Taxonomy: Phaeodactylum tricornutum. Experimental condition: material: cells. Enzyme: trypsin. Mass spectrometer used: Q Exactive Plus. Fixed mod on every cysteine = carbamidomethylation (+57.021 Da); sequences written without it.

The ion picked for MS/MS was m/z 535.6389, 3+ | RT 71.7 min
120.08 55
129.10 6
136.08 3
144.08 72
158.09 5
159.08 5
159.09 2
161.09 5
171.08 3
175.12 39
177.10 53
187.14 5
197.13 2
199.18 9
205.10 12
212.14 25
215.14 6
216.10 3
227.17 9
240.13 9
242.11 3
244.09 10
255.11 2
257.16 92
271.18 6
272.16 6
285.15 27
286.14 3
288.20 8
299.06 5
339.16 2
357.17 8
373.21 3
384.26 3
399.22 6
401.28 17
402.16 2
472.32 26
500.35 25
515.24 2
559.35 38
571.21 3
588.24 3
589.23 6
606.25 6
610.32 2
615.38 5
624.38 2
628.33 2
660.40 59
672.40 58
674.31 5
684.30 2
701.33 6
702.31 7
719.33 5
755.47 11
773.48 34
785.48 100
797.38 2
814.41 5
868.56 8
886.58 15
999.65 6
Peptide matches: {"GFGTNELLLTSALIR": "99%"}
Mods: none | Precursor mass error: +0.9 ppm | Protein: Annexin (PHATR_44109, B5Y5D4) | Residues: 272-286 | Neutral mass: 1603.895 Da
Fragment matches:
660.40	y6
672.40	y12^2+
120.08	immonium F
177.10	a2
175.12	y1
559.35	y5
773.48	y7
472.32	y4
401.28	y3
886.58	y8
205.10	b2
755.47	y7-H2O
244.09	int(NE)
199.18	int(LL-CO)
227.17	int(LL)
868.56	y8-H2O
357.17	int(NEL)
288.20	y2
702.31	b7-NH3
999.65	y9
272.16	int(SAL)
271.18	y2-NH3
701.33	b7-H2O
606.25	b6
215.14	int(LT)
589.23	b6-NH3
814.41	b8-H2O
187.14	int(LT-CO)
719.33	b7
158.09	y1-NH3
159.08	int(GT)
588.24	b6-H2O
373.21	int(LTSA)
216.10	int(TN)
384.26	y3-NH3
339.16	int(NEL-H2O)
402.16	int(GTNE)
197.13	int(LT-H2O)